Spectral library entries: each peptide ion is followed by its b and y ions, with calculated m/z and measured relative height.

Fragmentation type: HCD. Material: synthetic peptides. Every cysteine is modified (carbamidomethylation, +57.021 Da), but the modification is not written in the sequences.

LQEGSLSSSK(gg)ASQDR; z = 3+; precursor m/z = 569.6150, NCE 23
175.119, 10 = y1; 242.150, 300 = b2; 290.146, 20 = y2; 371.193, 60 = b3; 409.709, 30 = y6^2; 418.204, 20 = y3; 453.225, 30 = y7^2; 496.741, 30 = y8^2;
505.237, 80 = y4; 540.257, 50 = y9^2; 566.286, 10 = b10^2; 576.274, 120 = y5; 596.799, 20 = y10^2; 628.330, 10 = b6; 640.315, 30 = y11^2; 668.826, 200 = y12^2;
733.348, 1000 = y13^2; 797.377, 80 = y14^2; 818.411, 20 = y6; 905.444, 20 = y7; 992.476, 20 = y8; 1079.508, 20 = y9

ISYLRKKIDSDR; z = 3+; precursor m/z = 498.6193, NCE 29
175.119, 80 = y1; 201.123, 60 = b2; 367.196, 30 = y6^2; 377.178, 80 = y3; 445.285, 80 = b7^2; 492.205, 80 = y4; 501.827, 40 = b8^2; 509.294, 30 = y8^2;
559.340, 30 = b9^2; 565.836, 80 = y9^2; 605.289, 80 = y5; 647.367, 430 = y10^2; 660.370, 40 = b11^2; 690.883, 1000 = y11^2; 761.467, 20 = b6

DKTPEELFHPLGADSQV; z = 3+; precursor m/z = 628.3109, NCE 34
118.086, 653 = y1; 244.129, 1000 = b2; 246.145, 61 = y2; 286.140, 41 = b5^2; 333.177, 10 = y3; 345.177, 898 = b3; 350.661, 20 = b6^2; 442.230, 20 = b4;
549.267, 61 = b9^2; 597.793, 10 = b10^2; 654.335, 92 = b11^2; 682.846, 82 = b12^2; 689.346, 20 = y7; 700.315, 51 = b6; 718.364, 112 = b13^2; 775.878, 184 = b14^2;
813.399, 31 = b7; 819.394, 61 = b15^2; 883.423, 20 = b16^2; 960.467, 31 = b8; 1097.526, 61 = b9

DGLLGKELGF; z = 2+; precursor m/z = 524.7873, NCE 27
166.086, 300 = y1; 173.056, 50 = b2; 223.108, 300 = y2; 286.140, 550 = b3; 336.192, 30 = y3; 382.221, 60 = y7^2; 399.224, 160 = b4; 438.763, 60 = y8^2;
456.245, 20 = b5; 465.234, 20 = y4; 584.340, 10 = b6; 593.329, 60 = y5; 650.351, 1000 = y6; 713.383, 90 = b7; 763.435, 570 = y7; 826.467, 190 = b8;
876.519, 20 = y8; 883.488, 140 = b9; 933.540, 10 = y9

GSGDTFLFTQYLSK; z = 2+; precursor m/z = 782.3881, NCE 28
145.061, 130 = b2; 147.113, 90 = y1; 202.082, 20 = b3; 234.145, 420 = y2; 317.109, 310 = b4; 347.229, 200 = y3; 418.157, 330 = b5; 510.292, 260 = y4;
565.225, 220 = b6; 573.813, 10 = y9^2; 624.337, 10 = y10^2; 638.351, 170 = y5; 678.309, 170 = b7; 739.398, 570 = y6; 825.378, 60 = b8; 886.467, 1000 = y7;
926.425, 20 = b9; 999.551, 710 = y8; 1054.484, 10 = b10; 1146.619, 390 = y9; 1217.547, 20 = b11; 1247.667, 160 = y10; 1330.631, 20 = b12; 1362.694, 20 = y11;
1419.715, 30 = y12

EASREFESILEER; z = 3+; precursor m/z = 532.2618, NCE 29
175.119, 60 = y1; 273.648, 100 = y4^2; 304.162, 180 = y2; 433.204, 450 = y3; 546.288, 1000 = y4; 659.372, 160 = y5; 697.849, 220 = y11^2; 720.331, 30 = b6;
733.368, 90 = y12^2; 746.404, 300 = y6; 849.374, 70 = b7; 875.447, 60 = y7; 936.406, 200 = b8; 1049.490, 70 = b9